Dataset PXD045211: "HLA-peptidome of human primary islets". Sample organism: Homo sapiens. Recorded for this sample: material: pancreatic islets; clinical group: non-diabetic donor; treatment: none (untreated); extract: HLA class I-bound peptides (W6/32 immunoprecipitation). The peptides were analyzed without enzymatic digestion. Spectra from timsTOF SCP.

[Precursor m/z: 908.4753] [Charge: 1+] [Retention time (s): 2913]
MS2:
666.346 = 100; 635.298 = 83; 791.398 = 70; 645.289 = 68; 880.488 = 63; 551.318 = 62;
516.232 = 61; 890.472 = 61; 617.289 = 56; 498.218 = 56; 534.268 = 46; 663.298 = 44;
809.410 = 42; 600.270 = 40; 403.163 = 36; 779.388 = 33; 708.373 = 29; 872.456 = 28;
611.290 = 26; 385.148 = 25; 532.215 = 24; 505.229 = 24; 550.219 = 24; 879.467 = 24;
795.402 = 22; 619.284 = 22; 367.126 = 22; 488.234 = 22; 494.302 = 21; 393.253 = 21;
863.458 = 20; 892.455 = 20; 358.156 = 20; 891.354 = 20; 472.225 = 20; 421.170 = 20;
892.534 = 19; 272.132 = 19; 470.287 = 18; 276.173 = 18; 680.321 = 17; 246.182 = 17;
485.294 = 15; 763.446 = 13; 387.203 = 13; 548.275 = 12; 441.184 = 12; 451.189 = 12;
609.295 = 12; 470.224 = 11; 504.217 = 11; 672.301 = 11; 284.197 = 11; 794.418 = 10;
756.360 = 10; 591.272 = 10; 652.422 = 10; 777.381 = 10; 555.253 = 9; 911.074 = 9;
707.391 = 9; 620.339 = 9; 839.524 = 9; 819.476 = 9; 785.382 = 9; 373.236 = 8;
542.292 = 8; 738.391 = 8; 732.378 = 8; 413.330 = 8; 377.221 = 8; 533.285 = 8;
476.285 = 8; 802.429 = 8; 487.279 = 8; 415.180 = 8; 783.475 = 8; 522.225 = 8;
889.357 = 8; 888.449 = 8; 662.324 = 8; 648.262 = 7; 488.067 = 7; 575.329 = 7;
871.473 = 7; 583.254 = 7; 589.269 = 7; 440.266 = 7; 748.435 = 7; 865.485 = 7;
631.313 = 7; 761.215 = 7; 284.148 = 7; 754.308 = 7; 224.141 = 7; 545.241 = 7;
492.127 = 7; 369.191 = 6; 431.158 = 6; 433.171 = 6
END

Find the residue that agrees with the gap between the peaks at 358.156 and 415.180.
Between the peaks lies a gap of 57.024, matching glycine (G), for which the residue mass is 57.021.

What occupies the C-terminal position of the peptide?
Valine, V.

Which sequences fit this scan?
LEDGTFKV
Confidence in the match: 99%
Alternative assignments: none in contention

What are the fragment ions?
ion	m/z
y2	246.182
y3	393.253
y4	494.302
y5	551.318
y6	666.346
y7	795.402
b3	358.156
b4	415.180
b5	516.232
b6	663.298
b7	791.398
y4-H2O	476.285
y7-H2O	777.381
b5-H2O	498.218
b6-H2O	645.289
a5	488.234
a6	635.298
precursor-H2O	890.472
internal TFK	377.221
internal DGTF	421.170

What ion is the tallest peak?
You are looking at y6 at m/z 666.346, which corresponds to the last 6 residues (DGTFKV), charge 1+.

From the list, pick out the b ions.
b3, b4, b5, b6 and b7.

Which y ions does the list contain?
y2, y3, y4, y5, y6 and y7.

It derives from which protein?
NmrA-like family domain-containing protein 1 (NMRAL1, Q9HBL8), residues 25 to 32.